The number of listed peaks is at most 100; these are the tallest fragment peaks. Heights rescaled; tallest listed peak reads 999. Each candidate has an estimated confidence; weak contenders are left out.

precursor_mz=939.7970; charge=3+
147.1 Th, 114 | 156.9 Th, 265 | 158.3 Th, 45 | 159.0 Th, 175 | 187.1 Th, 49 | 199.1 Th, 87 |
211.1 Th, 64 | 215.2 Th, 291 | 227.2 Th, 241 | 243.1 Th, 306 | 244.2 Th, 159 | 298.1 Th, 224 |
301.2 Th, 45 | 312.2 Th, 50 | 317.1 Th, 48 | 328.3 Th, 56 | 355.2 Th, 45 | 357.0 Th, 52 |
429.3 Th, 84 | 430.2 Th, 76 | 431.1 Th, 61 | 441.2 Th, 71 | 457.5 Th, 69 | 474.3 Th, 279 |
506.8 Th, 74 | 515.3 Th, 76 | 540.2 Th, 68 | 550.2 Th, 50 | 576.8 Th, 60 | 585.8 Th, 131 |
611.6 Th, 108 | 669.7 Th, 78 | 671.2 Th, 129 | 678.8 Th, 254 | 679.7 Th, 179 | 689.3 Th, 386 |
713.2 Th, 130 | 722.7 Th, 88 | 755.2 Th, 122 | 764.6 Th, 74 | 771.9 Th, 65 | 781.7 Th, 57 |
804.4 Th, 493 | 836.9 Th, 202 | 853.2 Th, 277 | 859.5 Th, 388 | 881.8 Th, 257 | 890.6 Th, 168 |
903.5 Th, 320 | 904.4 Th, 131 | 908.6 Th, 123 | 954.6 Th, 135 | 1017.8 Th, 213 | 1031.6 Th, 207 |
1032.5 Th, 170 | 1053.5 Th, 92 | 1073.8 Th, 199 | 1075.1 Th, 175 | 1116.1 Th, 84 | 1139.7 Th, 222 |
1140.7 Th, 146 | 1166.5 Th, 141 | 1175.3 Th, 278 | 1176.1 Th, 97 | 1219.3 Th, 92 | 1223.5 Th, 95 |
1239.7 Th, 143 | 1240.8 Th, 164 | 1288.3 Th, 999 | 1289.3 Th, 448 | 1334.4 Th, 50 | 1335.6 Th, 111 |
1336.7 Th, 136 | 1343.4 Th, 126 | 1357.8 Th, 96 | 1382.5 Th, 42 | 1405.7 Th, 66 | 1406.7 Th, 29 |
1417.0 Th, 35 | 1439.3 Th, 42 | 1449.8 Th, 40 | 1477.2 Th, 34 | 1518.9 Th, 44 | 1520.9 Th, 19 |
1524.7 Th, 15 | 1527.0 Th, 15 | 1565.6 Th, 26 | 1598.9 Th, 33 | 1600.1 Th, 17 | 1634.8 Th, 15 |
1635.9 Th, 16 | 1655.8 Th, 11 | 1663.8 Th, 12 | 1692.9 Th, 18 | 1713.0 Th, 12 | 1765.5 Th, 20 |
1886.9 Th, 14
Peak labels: y1 147.1, y4 474.3, y7 689.3, y8 804.4, y9 903.5, y10 1031.6, y14 1405.7, y20++ 1017.8, y20+++ 678.8, y22++ 1139.7, y23++ 1175.3, y24++ 1239.7, y25++ 1288.3, y25+++ 859.5, b2 243.1, b5 540.2, b15 1598.9, a2 215.2, a3 312.2, a4 441.2, b6 or b12++ 671.2, y23-NH3++ or y23-H2O++ 1166.5, y9 iso1 904.4, y10 iso1 1032.5, y14 iso1 1406.7, b15 iso1 1600.1
Candidates:
1) IEPEAMLQSRVSAADSTQVDGGTPMVK, almost certain, 99%
PTMs: none
Formula: C117H197N33O43S2
Calculated mass: 2816.3684 Da
Error: +0.3 ppm
Bonds covered: 13 of 26
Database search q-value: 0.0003
Species: Mus musculus
Observed mass: 2816.369 Da

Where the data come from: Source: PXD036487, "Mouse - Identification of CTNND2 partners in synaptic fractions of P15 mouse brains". Source species: Mus musculus. Protease for the digest: trypsin. The mass spectrometer used was Orbitrap Fusion, with HCD as the fragmentation method. Fragment m/z values are accurate only to about 0.5.